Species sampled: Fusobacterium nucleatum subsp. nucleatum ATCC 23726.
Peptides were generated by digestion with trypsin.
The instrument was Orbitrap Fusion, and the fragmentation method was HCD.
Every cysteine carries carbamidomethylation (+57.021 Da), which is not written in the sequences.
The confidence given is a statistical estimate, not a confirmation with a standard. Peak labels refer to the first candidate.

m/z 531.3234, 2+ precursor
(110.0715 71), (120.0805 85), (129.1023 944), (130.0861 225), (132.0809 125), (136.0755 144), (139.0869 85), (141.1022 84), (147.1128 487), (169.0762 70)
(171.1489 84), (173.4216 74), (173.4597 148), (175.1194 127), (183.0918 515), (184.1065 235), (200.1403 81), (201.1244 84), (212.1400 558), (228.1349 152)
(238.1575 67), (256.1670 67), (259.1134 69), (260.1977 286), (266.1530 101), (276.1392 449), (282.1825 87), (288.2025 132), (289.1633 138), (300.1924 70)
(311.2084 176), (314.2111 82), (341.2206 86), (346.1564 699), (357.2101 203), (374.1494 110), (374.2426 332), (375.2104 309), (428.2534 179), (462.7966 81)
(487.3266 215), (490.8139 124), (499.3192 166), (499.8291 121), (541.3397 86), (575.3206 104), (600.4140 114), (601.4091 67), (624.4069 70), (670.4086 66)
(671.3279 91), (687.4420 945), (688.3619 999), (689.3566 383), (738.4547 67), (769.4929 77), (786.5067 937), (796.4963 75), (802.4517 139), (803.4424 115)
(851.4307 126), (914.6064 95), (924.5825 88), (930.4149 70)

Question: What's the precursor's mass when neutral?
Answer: Multiplying (m/z − 1.00728) by 2 gives a neutral mass of 1060.632 Da.

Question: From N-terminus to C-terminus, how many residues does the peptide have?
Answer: Number of residues: 9.

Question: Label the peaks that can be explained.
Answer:
147.1128	y1 +K
260.1977	y2 +L
374.2426	y3 +N
487.3266	y4 +L
600.4140	y5 +L
687.4420	y6 +S
786.5067	y7 +V
914.6064	y8 +K
276.1392	b2 +M(ox)K
375.2104	b3 +V
575.3206	b5 +SL
802.4517	b7 +LN
129.1023	y1-H2O
130.0861	y1-NH3
357.2101	y3-NH3
769.4929	y7-NH3
212.1400	b2-CH4SO
259.1134	b2-NH3
311.2084	b3-CH4SO
624.4069	b6-CH4SO
670.4086	b6-H2O
738.4547	b7-CH4SO
282.1825	int. VSL-H2O
300.1924	int. VSL
314.2111	int. SLL
341.2206	int. LLN
428.2534	int. SLLN

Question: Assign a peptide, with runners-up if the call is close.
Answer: {"M(ox)KVSLLNLK": 0.99}

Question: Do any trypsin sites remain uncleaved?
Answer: missed=1; after K2.

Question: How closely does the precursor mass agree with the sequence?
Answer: The mass error is +0.7 ppm, as the calculated m/z is 531.3230.

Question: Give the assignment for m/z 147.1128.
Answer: The identity of the m/z 147.1128 peak is y1: the last residue (K), charge 1+.

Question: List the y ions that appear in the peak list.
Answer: y1, y2, y3, y4, y5, y6, y7 and y8.